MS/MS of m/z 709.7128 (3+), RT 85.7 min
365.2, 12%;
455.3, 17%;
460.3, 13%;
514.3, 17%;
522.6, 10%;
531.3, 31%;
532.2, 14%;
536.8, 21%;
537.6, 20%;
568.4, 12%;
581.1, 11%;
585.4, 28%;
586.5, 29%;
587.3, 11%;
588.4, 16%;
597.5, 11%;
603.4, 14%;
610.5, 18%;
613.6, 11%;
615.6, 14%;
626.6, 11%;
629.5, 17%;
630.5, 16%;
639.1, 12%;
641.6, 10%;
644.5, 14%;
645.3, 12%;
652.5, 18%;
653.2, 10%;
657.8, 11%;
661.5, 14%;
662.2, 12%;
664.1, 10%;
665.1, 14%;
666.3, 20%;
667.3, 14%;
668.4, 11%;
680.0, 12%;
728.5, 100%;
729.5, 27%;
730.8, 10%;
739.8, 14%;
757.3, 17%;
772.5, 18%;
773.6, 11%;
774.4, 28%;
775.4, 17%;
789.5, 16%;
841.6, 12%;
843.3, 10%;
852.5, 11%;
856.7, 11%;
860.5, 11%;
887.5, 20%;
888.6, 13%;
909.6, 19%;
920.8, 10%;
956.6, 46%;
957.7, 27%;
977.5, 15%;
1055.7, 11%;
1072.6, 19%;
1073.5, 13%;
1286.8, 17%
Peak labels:
* 728.5 = y_6
* 841.6 = y_7 +L
* 956.6 = y_8 +D
* 1055.7 = y_9 +V
* 843.3 = y_16(2+)
* 514.3 = b_5
* 585.4 = b_6 +A
* 852.5 = b_9 +PGL
* 909.6 = b_10 +G
* 455.3 = b_10(2+)
* 1072.6 = b_11 +Y
* 536.8 = b_11(2+)
* 586.5 = b_12(2+) +V
* 856.7 = b_17(2+)
* 920.8 = b_18(2+) +Q
* 729.5 = y_6 M+1
* 957.7 = y_8 M+1
* 1073.5 = b_11 M+1
Possible identities: {"K(+43.01)EAAAAPGLGYVDLPNTQIR": "80%", "(+43.01)-KEAAAAPGLGYVDLPNTQIR": "5%"}
Localization is not certain.
Precursor neutral mass: 2126.117 Da

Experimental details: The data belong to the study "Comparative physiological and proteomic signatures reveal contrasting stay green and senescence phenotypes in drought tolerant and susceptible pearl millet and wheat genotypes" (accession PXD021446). The study covers Triticum aestivum and [Pennisetum] glaucum subsp. monodii. Comparative physiological and proteomic study of drought stress responses in drought-tolerant and susceptible genotypes of pearl millet (843-22B, ICTP8203) and wheat (White Fife, TRI 5630). Roots, leaves and seeds were collected from well-watered control and drought-stressed plants with four biological replicates per condition to define stay-green and senescence proteome signatures. Recorded for this sample: extract: total protein, SDS-PAGE pre-fractionated, in-gel tryptic digest. For digestion, trypsin was used. For these measurements the instrument was LTQ Orbitrap Elite and fragmentation was done by CID. Expect fragment mass errors of up to 0.5 m/z.